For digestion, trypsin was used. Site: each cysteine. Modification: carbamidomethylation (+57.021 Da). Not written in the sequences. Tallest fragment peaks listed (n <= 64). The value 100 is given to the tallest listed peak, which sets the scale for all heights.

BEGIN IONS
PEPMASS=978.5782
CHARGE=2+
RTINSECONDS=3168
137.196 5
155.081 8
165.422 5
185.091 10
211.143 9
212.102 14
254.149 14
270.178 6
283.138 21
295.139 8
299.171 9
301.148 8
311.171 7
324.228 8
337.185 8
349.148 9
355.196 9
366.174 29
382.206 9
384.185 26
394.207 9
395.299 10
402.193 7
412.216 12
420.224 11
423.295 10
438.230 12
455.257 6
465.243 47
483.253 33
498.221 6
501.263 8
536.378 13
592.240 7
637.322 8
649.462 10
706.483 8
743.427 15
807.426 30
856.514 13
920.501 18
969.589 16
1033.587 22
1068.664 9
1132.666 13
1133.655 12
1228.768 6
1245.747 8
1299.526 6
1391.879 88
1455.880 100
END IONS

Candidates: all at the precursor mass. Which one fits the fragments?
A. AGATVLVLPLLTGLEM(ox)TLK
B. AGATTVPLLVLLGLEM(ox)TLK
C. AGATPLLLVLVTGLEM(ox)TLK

AGATTVPLLVLLGLEM(ox)TLK, listed as B. b and y ions matched to peaks: 3 for A, 10 for B and 3 for C.

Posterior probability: 99%
Peak identities:
int(PL)	211.143
b_4-H2O	283.138
b_4	301.148
int(PLL)	324.228
b_5-H2O	384.185
b_5	402.193
int(VPLL)	423.295
b_6-H2O	483.253
b_6	501.263
int(PLLVL)	536.378
y_5	637.322
int(PLLVLL)	649.462
y_7-CH4SO	743.427
y_7	807.426
y_8-CH4SO	856.514
y_8	920.501
precursor-H2O^2	969.589
y_9	1033.587
y_10-CH4SO	1068.664
y_10	1132.666
y_11	1245.747
y_13-CH4SO	1391.879
y_13	1455.880